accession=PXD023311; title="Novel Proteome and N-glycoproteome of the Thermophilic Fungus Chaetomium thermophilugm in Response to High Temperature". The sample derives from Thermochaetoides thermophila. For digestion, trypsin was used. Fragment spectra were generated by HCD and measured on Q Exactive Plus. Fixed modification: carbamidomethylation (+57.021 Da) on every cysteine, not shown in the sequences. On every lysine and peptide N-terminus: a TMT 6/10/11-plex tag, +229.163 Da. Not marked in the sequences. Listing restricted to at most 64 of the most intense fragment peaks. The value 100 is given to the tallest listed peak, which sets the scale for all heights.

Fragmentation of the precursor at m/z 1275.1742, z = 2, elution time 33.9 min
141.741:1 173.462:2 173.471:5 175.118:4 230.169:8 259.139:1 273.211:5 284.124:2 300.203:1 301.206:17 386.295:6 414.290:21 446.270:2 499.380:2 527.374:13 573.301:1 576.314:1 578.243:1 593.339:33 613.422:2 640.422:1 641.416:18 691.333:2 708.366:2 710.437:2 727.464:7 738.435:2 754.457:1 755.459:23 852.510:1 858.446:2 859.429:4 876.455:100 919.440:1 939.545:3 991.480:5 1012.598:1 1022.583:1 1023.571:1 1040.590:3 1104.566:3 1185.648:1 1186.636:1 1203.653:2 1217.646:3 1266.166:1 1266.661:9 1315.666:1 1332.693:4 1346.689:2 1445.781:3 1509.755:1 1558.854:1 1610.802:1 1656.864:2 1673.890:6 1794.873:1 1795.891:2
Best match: AILNNPSTYEILDPADFGLTR
ID confidence: firm
PTMs: only the fixed ones; Molecular formula: C112[13C]4H182N27[15N]O36; Intensity explained: 95%; Backbone bonds with an ion: 17 of 20; From protein: homocitrate synthase (CTHT_0044760, G0S969); Position in protein: 328-348; Species: Chaetomium thermophilum
Fragment assignments: y1 at 175.118 | y4 at 446.270 | y5 at 593.339 | y6 at 708.366 | y8 at 876.455 | y9 at 991.480 | y10 at 1104.566 | y11 at 1217.646 | y12 at 1346.689 | y13 at 1509.755 | y14 at 1610.802 | y16 at 1794.873 | b1 at 301.206 | b2 at 414.290 | b3 at 527.374 | b4 at 641.416 | b5 at 755.459 | b6 at 852.510 | b7 at 939.545 | b8 at 1040.590 | b9 at 1203.653 | b10 at 1332.693 | b11 at 1445.781 | b12 at 1558.854 | b13 at 1673.890 | y2-NH3 at 259.139 | y5-NH3 at 576.314 | y6-NH3 at 691.333 | y8-H2O at 858.446 | y8-NH3 at 859.429 | b5-NH3 at 738.435 | b8-H2O at 1022.583 | b8-NH3 at 1023.571 | b9-H2O at 1185.648 | b9-NH3 at 1186.636 | b10-NH3 at 1315.666 | b13-NH3 at 1656.864 | a1 at 273.211 | a2 at 386.295 | a3 at 499.380 | a4 at 613.422 | a5 at 727.464 | a8 at 1012.598 | p-H2O²⁺ at 1266.166 | p-NH3²⁺ at 1266.661 | int. DPA at 284.124 | int. PSTYE at 578.243 | whole tag at 230.169 | y16+i at 1795.891